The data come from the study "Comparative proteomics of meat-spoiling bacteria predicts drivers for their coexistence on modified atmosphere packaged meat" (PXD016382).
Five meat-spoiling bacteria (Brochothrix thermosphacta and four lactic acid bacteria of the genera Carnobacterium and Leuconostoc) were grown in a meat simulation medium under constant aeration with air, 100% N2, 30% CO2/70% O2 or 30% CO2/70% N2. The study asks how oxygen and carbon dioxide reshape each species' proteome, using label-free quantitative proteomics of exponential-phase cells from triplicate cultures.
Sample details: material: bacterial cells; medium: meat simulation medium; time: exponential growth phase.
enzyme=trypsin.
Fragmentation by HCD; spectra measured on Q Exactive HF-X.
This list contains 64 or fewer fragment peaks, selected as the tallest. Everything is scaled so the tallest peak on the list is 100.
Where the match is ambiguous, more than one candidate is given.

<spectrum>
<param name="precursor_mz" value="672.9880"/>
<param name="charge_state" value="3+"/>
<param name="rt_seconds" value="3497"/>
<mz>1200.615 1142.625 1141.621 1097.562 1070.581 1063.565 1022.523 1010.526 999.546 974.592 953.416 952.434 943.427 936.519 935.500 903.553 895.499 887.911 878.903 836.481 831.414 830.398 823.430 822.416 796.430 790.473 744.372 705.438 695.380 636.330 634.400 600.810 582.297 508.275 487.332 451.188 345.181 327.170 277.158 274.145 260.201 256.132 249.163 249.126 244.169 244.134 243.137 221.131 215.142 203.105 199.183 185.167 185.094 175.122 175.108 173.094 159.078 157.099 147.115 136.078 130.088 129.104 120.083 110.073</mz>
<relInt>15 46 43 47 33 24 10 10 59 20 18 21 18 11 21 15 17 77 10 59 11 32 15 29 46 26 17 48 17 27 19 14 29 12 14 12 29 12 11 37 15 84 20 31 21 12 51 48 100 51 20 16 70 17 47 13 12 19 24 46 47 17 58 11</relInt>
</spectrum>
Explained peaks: 110.073 -> immonium H; 120.083 -> immonium F; 175.122 -> y1; 215.142 -> a2; 243.137 -> b2; 508.275 -> y3; 600.810 -> y8^2; 636.330 -> y4; 744.372 -> y11^2; 822.416 -> y5; 830.398 -> y13^2; 878.903 -> y14-18^2; 887.911 -> y14^2; 935.500 -> y6; 943.427 -> y15-18^2; 952.434 -> y15^2; 1063.565 -> y7; 1200.615 -> y8
Possible peptides:
1. LEDGDSEAHQLWQWFR (0.99)
Modifications: none | Formula: C91H125N25O28 | Mass error: +14.7 ppm | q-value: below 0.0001 | Residues the ladder does not order: G4-D5, S6-A8, W14-F15
Probably co-isolated: TTAAYMAFNILK/2 at m/z 672.36, with 147.115 -> y1; 203.105 -> b2; 260.201 -> y2; 274.145 -> b3; 345.181 -> b4; 487.332 -> y4; 634.400 -> y5; 705.438 -> y6; 836.481 -> y7; 999.546 -> y8; 1070.581 -> y9; 1141.621 -> y10